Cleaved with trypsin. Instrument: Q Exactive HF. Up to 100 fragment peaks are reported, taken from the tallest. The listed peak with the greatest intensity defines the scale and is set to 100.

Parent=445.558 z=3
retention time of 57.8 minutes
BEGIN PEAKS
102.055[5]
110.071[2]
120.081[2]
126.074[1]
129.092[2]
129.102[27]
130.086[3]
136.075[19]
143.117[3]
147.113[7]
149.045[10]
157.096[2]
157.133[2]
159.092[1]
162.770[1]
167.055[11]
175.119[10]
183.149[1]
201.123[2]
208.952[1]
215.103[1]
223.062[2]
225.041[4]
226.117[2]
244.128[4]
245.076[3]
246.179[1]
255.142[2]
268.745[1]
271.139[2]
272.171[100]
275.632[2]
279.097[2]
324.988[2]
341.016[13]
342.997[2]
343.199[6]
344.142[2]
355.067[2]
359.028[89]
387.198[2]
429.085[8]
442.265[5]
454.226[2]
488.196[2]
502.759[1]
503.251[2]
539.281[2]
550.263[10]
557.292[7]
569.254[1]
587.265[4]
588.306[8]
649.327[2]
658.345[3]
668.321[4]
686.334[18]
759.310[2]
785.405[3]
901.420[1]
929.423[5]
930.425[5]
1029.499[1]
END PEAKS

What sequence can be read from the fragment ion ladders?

Charge 3+ and m/z 445.558 put the neutral mass of the precursor at 1333.652 Da.

Start at 19.018 (water plus a proton) and follow the y series from the C-terminus:
y1 175.119: +156.101 = R
y2 272.171: +97.052 = P
y3 387.198: +115.027 = D
y4 550.263: +163.065 = Y
y5 649.327: +99.064 = V
Gap between the last y ion and the whole peptide (MH+): 685.33 = an unassigned stretch

Starting from a proton (1.007), the b series reads from the N-terminus:
b2 244.128: +243.121 = maybe D + K, or G + W, or R + S; order not shown
b3 343.199: +99.071 = V
b4 442.265: +99.066 = V
b5 557.292: +115.027 = D
b6 686.334: +129.042 = E
b7 785.405: +99.071 = V

Result: <243.121>VVDEVYDPR, incomplete where a mass is shown.

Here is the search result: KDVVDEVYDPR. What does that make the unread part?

KD weighs 243.122, for the gap of 243.121.
Calculated mass 1333.651 Da; observed 1333.652 Da.

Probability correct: 0.99
Labelled peaks: immonium E 102.055; immonium Y 136.075; y1 175.119; internal DV 215.103; b2-H2O 226.117; b2 244.128; internal DE 245.076; y2-NH3 255.142; y2 272.171; y4(2+) 275.632; internal YD 279.097; b3 343.199; internal VDE 344.142; y3 387.198; b4 442.265; b5-H2O 539.281; y4 550.263; b5 557.292; y5 649.327; b6-H2O 668.321; b6 686.334; b7 785.405